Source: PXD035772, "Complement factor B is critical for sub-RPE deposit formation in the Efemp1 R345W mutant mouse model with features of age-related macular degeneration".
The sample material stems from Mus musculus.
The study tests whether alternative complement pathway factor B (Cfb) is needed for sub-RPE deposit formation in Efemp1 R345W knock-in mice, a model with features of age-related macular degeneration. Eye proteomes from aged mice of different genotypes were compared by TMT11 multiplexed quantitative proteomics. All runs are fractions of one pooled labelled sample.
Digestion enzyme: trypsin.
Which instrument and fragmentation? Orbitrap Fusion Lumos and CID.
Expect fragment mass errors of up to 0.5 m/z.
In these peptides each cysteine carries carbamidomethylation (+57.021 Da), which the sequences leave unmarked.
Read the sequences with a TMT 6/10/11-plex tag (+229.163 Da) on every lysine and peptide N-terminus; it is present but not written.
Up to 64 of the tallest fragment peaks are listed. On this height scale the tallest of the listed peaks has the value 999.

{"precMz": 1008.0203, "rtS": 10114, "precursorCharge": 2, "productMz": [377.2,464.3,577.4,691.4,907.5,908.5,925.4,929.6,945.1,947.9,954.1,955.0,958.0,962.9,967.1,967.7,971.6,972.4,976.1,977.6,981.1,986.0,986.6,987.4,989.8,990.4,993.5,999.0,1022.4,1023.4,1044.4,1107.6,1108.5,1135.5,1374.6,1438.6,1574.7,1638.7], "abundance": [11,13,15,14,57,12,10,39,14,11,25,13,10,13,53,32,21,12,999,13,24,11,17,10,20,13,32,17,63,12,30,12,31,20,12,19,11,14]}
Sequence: FSINTDDIM(ox)GTSLTVR (90%)
PTMs: oxidation on M9; Molecular formula: C83[13C]4H144N21[15N]O30S; Backbone bonds with an ion: 5 of 15; From protein: Alpha-2-macroglobulin-P (A2m, Q6GQT1); Position in protein: 413-428; Neutral mass: 2014.026 Da; Order taken from the database: I3-D6, M9-R16
Ion assignments: {"377.2": "b1", "464.3": "b2", "907.5": "b6", "908.5": "b6 13C", "993.5": "y9", "1022.4": "b7", "1023.4": "b7 13C", "1108.5": "y10", "1135.5": "b8"}